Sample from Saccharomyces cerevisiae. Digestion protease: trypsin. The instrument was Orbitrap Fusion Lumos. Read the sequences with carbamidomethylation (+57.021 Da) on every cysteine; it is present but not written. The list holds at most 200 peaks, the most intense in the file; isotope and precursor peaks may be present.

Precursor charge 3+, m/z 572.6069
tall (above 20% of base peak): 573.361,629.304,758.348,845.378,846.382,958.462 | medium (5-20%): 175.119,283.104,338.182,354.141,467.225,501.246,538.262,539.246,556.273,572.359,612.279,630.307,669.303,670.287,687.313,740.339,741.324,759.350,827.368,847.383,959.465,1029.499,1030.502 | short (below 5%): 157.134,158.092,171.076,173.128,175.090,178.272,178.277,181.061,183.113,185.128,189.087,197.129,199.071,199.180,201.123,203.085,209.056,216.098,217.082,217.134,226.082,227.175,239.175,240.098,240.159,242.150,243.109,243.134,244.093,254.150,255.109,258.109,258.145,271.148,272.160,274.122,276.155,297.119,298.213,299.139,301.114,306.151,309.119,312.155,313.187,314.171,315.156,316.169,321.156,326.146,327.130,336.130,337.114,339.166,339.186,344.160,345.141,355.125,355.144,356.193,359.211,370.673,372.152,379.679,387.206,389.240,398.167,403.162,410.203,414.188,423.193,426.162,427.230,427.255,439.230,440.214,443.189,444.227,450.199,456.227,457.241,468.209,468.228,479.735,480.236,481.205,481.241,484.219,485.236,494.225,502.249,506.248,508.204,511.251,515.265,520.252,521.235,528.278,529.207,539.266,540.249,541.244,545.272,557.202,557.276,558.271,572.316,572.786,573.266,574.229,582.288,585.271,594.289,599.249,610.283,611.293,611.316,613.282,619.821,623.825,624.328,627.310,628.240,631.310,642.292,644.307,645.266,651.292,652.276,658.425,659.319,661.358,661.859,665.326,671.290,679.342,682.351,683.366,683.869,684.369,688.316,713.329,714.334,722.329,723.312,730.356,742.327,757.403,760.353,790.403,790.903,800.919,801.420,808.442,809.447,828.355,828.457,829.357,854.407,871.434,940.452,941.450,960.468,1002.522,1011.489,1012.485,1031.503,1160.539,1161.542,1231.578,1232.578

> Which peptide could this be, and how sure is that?
1) ENGALAMAISEQYYR - high

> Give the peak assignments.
[(845.378, "y6"), (846.382, "y6+i"), (758.348, "b8"), (629.304, "y4"), (958.462, "b10"), (501.246, "y3"), (1029.499, "y8"), (538.262, "b6-H2O"), (759.350, "b8+i"), (959.465, "b10+i"), (687.313, "b7"), (338.182, "y2"), (630.307, "y4+i"), (556.273, "b6"), (740.339, "b8-H2O"), (354.141, "b4-H2O"), (741.324, "b8-NH3"), (539.246, "b6-NH3"), (1030.502, "y8+i"), (175.119, "y1"), (467.225, "b5-H2O"), (827.368, "y6-H2O"), (612.279, "y4-NH3"), (669.303, "b7-H2O"), (670.287, "b7-NH3"), (847.383, "y6+2i"), (283.104, "b3-H2O"), (217.082, "int SE"), (226.082, "b2-H2O"), (189.087, "int SE-CO"), (185.128, "int AL"), (828.355, "y6-NH3"), (157.134, "int AL-CO"), (1160.539, "y9"), (468.209, "b5-NH3"), (502.249, "y3+i"), (345.141, "int SEQ"), (742.327, "b8-NH3+i"), (243.109, "int NGA"), (539.266, "b6-H2O+i"), (688.316, "b7+i"), (274.122, "int AMA"), (203.085, "int AM"), (379.679, "y5^2"), (1011.489, "y8-H2O"), (201.123, "int IS"), (321.156, "y2-NH3"), (175.090, "int AM-CO"), (940.452, "b10-H2O"), (557.276, "b6+i"), (611.293, "y4-H2O"), (327.130, "int SEQ-H2O"), (760.353, "b8+2i"), (387.206, "int ALAM"), (372.152, "b4"), (479.735, "y7^2"), (484.219, "y3-NH3"), (730.356, "a8"), (355.125, "b4-NH3"), (173.128, "int IS-CO"), (316.169, "int LAM"), (199.071, "int SE-H2O"), (960.468, "b10+2i"), (240.098, "int EQ-H2O"), (313.187, "int GALA"), (829.357, "y6-NH3+i"), (540.249, "b6-NH3+i"), (671.290, "b7-NH3+i"), (244.093, "b2"), (485.236, "b5"), (659.319, "a7"), (1031.503, "y8+2i"), (423.193, "y6^2"), (1231.578, "y10"), (508.204, "int SEQY"), (356.193, "int NGAL"), (528.278, "a6"), (871.434, "b9"), (272.160, "int AIS"), (468.228, "b5-H2O+i"), (941.450, "b10-H2O+i"), (1161.542, "y9+i"), (315.156, "y4^2"), (339.186, "y2+i"), (1012.485, "y8-H2O+i"), (242.150, "int GAL"), (613.282, "y4-NH3+i"), (254.150, "int AIS-H2O"), (631.310, "y4+2i"), (301.114, "b3"), (414.188, "y6-H2O^2"), (216.098, "a2"), (258.109, "int EQ"), (480.236, "y7^2+i"), (1232.578, "y10+i"), (183.113, "int IS-H2O"), (158.092, "y1-NH3"), (506.248, "y8-H2O^2"), (854.407, "b9-NH3"), (457.241, "a5"), (355.144, "b4-H2O+i"), (370.673, "y5-H2O^2")]